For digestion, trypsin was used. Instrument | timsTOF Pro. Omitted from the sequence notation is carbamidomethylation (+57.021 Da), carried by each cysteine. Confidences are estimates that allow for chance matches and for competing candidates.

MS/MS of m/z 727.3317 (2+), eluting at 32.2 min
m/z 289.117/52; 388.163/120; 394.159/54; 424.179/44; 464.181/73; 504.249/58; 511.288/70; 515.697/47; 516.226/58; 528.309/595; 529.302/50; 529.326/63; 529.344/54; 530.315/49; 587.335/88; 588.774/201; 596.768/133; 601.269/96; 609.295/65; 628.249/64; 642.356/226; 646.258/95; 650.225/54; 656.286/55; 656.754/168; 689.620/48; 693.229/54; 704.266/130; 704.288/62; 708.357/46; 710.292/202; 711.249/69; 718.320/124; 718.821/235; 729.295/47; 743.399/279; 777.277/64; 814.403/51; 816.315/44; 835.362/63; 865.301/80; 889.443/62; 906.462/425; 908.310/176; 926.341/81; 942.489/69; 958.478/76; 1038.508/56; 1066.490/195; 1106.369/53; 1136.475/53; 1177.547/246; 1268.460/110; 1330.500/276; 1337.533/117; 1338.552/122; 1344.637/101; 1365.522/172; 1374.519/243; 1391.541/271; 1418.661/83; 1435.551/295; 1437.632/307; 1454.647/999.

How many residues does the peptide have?
Residues: 13.

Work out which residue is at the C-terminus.
K = lysine.

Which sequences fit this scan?
MGAQCYTNPINGK - near certain

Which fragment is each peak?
{"b4": 388.163, "y5-NH3": 511.288, "y5": 528.309, "y10-H2O++": 588.774, "y6": 642.356, "b6": 711.249, "precursor-H2O++": 718.320, "y7": 743.399, "y8": 906.462, "b8": 926.341, "y9": 1066.490, "b10": 1136.475}

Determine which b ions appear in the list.
b4, b6, b8 and b10.